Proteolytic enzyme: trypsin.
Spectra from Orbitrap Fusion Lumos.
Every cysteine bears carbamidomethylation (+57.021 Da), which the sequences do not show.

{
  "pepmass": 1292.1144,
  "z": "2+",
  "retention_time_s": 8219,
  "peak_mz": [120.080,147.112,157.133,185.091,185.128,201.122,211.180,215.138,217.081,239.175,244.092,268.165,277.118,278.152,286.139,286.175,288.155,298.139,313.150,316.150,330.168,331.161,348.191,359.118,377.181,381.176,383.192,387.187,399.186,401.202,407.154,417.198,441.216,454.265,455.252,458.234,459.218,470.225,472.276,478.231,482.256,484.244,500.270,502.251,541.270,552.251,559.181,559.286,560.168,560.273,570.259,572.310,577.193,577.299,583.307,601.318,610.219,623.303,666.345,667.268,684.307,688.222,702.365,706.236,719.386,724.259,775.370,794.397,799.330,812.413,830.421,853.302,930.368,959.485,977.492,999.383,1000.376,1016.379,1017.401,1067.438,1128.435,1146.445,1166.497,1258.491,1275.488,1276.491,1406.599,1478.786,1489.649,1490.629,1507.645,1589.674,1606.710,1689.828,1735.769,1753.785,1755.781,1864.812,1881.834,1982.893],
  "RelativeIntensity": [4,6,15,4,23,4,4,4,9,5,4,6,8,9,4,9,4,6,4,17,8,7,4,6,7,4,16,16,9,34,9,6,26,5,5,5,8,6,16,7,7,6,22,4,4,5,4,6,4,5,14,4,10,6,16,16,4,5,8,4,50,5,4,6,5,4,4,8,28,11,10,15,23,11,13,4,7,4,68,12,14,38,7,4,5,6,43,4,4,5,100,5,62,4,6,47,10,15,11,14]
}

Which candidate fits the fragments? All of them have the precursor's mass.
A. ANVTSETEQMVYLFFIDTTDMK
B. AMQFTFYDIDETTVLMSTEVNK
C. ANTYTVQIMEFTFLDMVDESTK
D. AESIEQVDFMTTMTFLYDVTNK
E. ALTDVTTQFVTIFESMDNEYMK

Best fit: E
Counting the matched b and y ions gives 2 for A, 1 for B, 1 for C, 2 for D and 23 for E.

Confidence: 90%
Fragment ions: y1 147.112 | y2 278.152 | y3 441.216 | y4 570.259 | y5 684.307 | y6 799.330 | y7 930.368 | y8 1017.401 | y9 1146.445 | y11 1406.599 | y12 1507.645 | y13 1606.710 | y14 1753.785 | y15 1881.834 | y16 1982.893 | b2 185.128 | b3 286.175 | b4 401.202 | b5 500.270 | b6 601.318 | b7 702.365 | b8 830.421 | b9 977.492 | y4-18 552.251 | y5-17 667.268 | y8-18 999.383 | y8-17 1000.376 | y9-18 1128.435 | y10-18 1275.488 | y10-17 1276.491 | y12-17 1490.629 | y13-17 1589.674 | y14-18 1735.769 | y15-17 1864.812 | b3-18 268.165 | b4-18 383.192 | b5-18 482.256 | b6-18 583.307 | b8-18 812.413 | b9-18 959.485 | a2 157.133 | a5 472.276 | int(VT) 201.122 | int(LT) 215.138 | int(TD) 217.081 | int(NE) 244.092 | int(FE) 277.118 | int(TDV-18) 298.139 | int(TTQ-18) 313.150 | int(TDV) 316.150 | int(LTD) 330.168 | int(TTQ) 331.161 | int(FVT) 348.191 | int(DNE) 359.118 | int(TQF) 377.181 | int(NEY) 407.154 | int(TDVT) 417.198 | int(TTQF) 478.231 | immonium F 120.080